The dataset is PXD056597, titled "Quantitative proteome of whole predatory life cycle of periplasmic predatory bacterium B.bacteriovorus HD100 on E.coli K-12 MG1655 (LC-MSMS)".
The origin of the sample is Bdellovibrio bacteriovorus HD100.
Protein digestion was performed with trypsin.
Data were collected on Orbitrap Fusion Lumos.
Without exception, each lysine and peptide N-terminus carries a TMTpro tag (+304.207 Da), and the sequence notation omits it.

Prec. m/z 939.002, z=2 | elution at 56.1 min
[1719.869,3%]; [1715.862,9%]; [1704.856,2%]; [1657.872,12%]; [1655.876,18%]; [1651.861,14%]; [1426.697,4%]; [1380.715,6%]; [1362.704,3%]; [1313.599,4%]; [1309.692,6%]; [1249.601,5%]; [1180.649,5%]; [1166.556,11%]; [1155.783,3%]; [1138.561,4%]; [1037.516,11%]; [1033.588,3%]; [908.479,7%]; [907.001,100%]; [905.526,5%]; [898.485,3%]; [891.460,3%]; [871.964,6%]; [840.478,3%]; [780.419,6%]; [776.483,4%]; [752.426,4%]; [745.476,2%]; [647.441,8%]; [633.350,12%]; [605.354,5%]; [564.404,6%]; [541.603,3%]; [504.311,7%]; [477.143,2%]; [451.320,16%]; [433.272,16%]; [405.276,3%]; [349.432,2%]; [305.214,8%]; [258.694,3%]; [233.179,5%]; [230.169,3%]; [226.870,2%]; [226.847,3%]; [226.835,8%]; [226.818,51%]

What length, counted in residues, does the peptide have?
The peptide is 10 residues long.

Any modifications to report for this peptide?
Yes. What should be reported: oxidation on M8.

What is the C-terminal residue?
The residue is lysine (K).

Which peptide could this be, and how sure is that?
QAEFQEEM[+15.9949]LK
Certainty: 0.99

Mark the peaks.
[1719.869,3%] n/a; [1715.862,9%] n/a; [1704.856,2%] n/a; [1657.872,12%] n/a; [1655.876,18%] n/a; [1651.861,14%] n/a; [1426.697,4%] b9; [1380.715,6%] n/a; [1362.704,3%] n/a; [1313.599,4%] b8; [1309.692,6%] y8-CH4SO; [1249.601,5%] b8-CH4SO; [1180.649,5%] y7-CH4SO; [1166.556,11%] b7; [1155.783,3%] n/a; [1138.561,4%] a7; [1037.516,11%] b6; [1033.588,3%] y6-CH4SO; [908.479,7%] b5; [907.001,100%] parent-CH4SO++; [905.526,5%] y5-CH4SO; [898.485,3%] n/a; [891.460,3%] b5-NH3; [871.964,6%] n/a; [840.478,3%] y4; [780.419,6%] b4; [776.483,4%] y4-CH4SO; [752.426,4%] a4; [745.476,2%] n/a; [647.441,8%] y3-CH4SO; [633.350,12%] b3; [605.354,5%] a3; [564.404,6%] y2; [541.603,3%] n/a; [504.311,7%] b2; [477.143,2%] n/a; [451.320,16%] y1; [433.272,16%] b1; [405.276,3%] a1; [349.432,2%] n/a; [305.214,8%] whole tag; [258.694,3%] n/a; [233.179,5%] n/a; [230.169,3%] n/a; [226.870,2%] n/a; [226.847,3%] n/a; [226.835,8%] n/a; [226.818,51%] n/a